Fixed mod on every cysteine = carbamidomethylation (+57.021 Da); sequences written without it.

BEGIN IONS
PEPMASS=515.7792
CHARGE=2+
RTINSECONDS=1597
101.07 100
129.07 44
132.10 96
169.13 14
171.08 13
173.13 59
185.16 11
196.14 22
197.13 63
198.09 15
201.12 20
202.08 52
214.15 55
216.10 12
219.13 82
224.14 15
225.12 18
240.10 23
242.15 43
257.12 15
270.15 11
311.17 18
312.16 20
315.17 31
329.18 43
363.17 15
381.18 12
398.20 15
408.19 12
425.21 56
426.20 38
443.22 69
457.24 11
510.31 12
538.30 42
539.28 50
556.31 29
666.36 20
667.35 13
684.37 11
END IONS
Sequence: QISNLQQSI
ID confidence: high, 99%
Formula: C43H75N13O16
Theoretical neutral mass: 1029.5455 Da
Intensity explained: 74%
Bond coverage: 7 of 8
From protein: Keratin, type II cytoskeletal 1 (KRT1, P04264)
Cleavage: one end was not made by the enzyme
Order not shown by the fragments: Q1-I2
Peak labels:
a1: 101.07
y1: 132.10
internal QS-H2O: 198.09
y2-H2O: 201.12
internal SN: 202.08
a2: 214.15
internal QS: 216.10
y2: 219.13
b2-H2O: 224.14
b2-NH3: 225.12
b2: 242.15
internal QQ: 257.12
b3-H2O: 311.17
b3-NH3: 312.16
internal ISN: 315.17
b3: 329.18
b4-H2O: 425.21
b4-NH3: 426.20
b4: 443.22
y4-H2O: 457.24
b5-H2O: 538.30
b5-NH3: 539.28
b5: 556.31
b6-H2O: 666.36
b6: 684.37

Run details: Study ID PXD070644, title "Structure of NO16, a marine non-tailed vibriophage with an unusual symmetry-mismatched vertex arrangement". Species in the dataset: Vibrio anguillarum and Elsinorevirus NO16. Experimental condition: material: SDS-PAGE gel band (60 kDa) of purified phage preparation; extract: in-gel trypsin digestion. Proteolysis was carried out with trypsin. Instrument = Orbitrap Exploris 240; fragmentation = HCD.